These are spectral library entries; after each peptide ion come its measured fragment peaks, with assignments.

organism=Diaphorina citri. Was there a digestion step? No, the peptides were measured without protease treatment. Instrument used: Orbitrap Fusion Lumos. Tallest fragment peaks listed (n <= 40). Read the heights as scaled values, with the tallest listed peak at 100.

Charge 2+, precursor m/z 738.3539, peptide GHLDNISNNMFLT
(104.053, 33.2) Imm-M
(110.072, 18.1) Imm-H
(120.081, 100.0) Imm-F
(129.102, 28.2)
(136.076, 11.9)
(195.088, 26.9) b2
(215.139, 27.5) y2-H2O
(217.118, 12.2)
(226.119, 10.2)
(229.093, 10.3) internal NN
(233.150, 32.8) y2
(233.168, 13.3)
(245.113, 12.2)
(261.160, 19.6) internal FL
(308.171, 14.2) b3
(316.125, 12.2) internal SNN
(341.220, 9.9)
(362.208, 14.5) y3-H2O
(423.198, 11.3) b4
(474.714, 17.7) b9-NH3(2+)
(483.226, 57.8) b9(2+)
(502.234, 18.2)
(537.243, 18.9) b5
(540.234, 8.9) b10-NH3(2+)
(548.747, 37.6) b10(2+)
(613.768, 8.9) b11-NH3(2+)
(622.342, 10.9)
(633.299, 9.0) b6-NH3
(650.327, 55.8) b6
(716.362, 9.0)
(851.401, 20.3) b8
(948.419, 17.6) b9-NH3
(965.446, 92.0) b9
(1068.487, 13.0) a10
(1079.460, 23.0) b10-NH3
(1096.486, 95.4) b10
(1130.476, 8.9)
(1215.560, 12.5) a11
(1226.530, 19.9) b11-NH3
(1243.555, 62.3) b11
Est. probability: 99%

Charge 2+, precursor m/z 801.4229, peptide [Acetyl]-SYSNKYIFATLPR
(102.055, 9.3) a1
(110.072, 17.2)
(120.081, 17.6) Imm-F
(126.055, 14.6)
(129.103, 96.3)
(136.076, 47.7) Imm-Y
(169.097, 9.1)
(183.150, 8.5)
(186.075, 9.4)
(187.108, 22.0)
(199.108, 13.9)
(201.124, 10.7)
(204.088, 9.9)
(226.119, 17.1)
(226.156, 9.2)
(227.102, 13.7)
(243.147, 11.7) internal NK
(255.146, 10.8) y2-NH3
(272.172, 20.0) y2
(275.103, 26.5) b2-H2O
(293.113, 13.9) b2
(313.150, 14.4)
(340.190, 8.9)
(362.137, 12.3) b3-H2O
(380.145, 12.8) b3
(486.306, 8.9) y4
(557.345, 20.5) y5
(639.245, 55.2)
(704.413, 57.2) y6
(768.319, 9.2) b6-NH3
(773.293, 19.3)
(785.348, 16.8) b6
(792.422, 12.0) precursor-H2O(2+)
(792.909, 27.4) precursor-NH3(2+)
(817.496, 70.2) y7
(980.559, 100.0) y8
(1108.657, 21.8) y9
(1207.688, 8.9)
(1222.717, 13.0) y10
(1309.724, 13.0) y11
Est. probability: 99%

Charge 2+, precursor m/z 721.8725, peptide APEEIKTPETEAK
(110.071, 29.6)
(126.055, 14.3)
(129.102, 78.9) y1-H2O
(131.129, 25.2)
(136.076, 16.6)
(141.102, 14.3) a2
(147.113, 12.4) y1
(169.097, 9.9) b2
(199.108, 9.7)
(204.088, 7.9)
(218.150, 16.0) y2
(222.099, 8.1)
(226.155, 8.4)
(227.102, 18.2)
(244.166, 9.2)
(244.213, 100.0)
(300.203, 27.9)
(340.199, 11.3)
(353.031, 10.8)
(356.146, 10.4)
(380.119, 11.3)
(385.088, 20.3)
(397.091, 9.3)
(411.104, 8.6)
(427.185, 13.0) b4
(448.244, 8.2) y4
(485.256, 9.1)
(512.274, 7.5)
(541.254, 12.2)
(559.165, 10.2)
(559.255, 92.1)
(560.165, 10.8)
(573.212, 19.1)
(601.256, 13.8)
(618.276, 10.9)
(674.331, 18.5) y6
(686.352, 10.8) y12(2+)
(704.302, 16.3)
(775.385, 14.4) y7
(903.483, 16.2) y8
Est. probability: 99%